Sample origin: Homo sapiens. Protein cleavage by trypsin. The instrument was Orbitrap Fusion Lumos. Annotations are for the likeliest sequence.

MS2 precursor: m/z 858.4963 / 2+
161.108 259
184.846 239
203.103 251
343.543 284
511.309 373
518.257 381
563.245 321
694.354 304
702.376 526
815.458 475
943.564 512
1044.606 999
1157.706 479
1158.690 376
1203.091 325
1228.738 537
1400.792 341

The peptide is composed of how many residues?
Its length is 18 residues.

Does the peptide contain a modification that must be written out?
No.

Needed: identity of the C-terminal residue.
Lysine (K).

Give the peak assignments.
518.257: y6; 702.376: y8 +LA; 815.458: y9 +I; 943.564: y10 +K; 1044.606: y11 +T; 1157.706: y12 +I; 1228.738: y13 +A; 1400.792: y15 +TA; 203.103: b2 +TT

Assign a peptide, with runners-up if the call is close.
TTLTAAITKILAEGGGAK - very strong, 99%